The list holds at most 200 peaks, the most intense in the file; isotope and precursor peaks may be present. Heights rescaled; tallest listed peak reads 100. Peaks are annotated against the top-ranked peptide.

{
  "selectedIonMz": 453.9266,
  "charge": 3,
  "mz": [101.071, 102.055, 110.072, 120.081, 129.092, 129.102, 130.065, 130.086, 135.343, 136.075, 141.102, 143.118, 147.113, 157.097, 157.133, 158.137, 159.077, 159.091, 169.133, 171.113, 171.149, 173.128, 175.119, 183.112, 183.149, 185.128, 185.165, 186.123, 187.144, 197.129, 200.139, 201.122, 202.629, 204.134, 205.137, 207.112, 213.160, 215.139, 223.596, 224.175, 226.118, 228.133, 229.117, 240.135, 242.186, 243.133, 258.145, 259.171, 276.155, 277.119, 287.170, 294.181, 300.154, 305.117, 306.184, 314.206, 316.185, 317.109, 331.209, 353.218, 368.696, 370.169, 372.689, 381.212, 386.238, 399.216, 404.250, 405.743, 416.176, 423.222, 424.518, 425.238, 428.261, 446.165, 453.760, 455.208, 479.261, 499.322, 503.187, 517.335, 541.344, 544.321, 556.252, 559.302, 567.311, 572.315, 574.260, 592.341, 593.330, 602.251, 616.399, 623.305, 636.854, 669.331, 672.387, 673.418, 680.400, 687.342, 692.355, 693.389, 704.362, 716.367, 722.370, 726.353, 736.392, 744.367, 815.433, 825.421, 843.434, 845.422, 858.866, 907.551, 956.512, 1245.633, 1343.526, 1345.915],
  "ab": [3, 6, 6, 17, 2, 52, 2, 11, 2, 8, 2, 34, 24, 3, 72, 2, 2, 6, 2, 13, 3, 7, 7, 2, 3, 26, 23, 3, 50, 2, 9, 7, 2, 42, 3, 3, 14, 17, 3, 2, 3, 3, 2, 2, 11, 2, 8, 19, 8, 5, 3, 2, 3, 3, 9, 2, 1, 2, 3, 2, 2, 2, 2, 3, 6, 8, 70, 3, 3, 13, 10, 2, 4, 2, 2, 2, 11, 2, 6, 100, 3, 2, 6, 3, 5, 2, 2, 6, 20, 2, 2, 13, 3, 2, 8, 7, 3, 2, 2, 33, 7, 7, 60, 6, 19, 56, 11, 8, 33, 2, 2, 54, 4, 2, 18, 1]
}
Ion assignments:
147.113 y1 +K
204.134 y2 +G
404.250 y4 +VT
202.629 y4++
517.335 y5 +L
259.171 y5++
616.399 y6 +V
673.418 y7 +G
242.186 b2 +KI
428.261 b3 +W
572.315 b5 +GS
687.342 b6 +N(deam)
744.367 b7 +G
372.689 b7++
843.434 b8 +V
956.512 b9 +L
129.102 y1-H2O
130.086 y1-NH3
186.123 y2-H2O
287.170 y3-H2O
386.238 y4-H2O
499.322 y5-H2O
224.175 b2-H2O
669.331 b6-H2O
726.353 b7-H2O
825.421 b8-H2O
544.321 a5
716.367 a7
240.135 int. VTG-H2O
258.145 int. VTG
314.206 int. LVT
317.109 int. GSN(deam)G
446.165 int. WGSN(deam)
159.091 W immonium
205.137 y2 M+1
Call: KIWGSN(deam)GVLVTGK
Chance of being right: 0.99
Modifications: deamidation on N6
Monoisotopic mass: 1358.7558 Da
Matched intensity: 40%
Precursor neutral mass: 1358.758 Da

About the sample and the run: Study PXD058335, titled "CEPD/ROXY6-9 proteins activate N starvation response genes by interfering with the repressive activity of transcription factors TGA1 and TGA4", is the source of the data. The sample was obtained from Arabidopsis thaliana. Sample details: strain: Col-0; material: root; treatment: biotin 150 µM, 1 h; extract: streptavidin pull-down of biotinylated proteins. The protease here was trypsin. The spectra were recorded on Q Exactive HF. These are deconvoluted peaks, so an ion of higher charge, the precursor included, can appear at its 1+ m/z.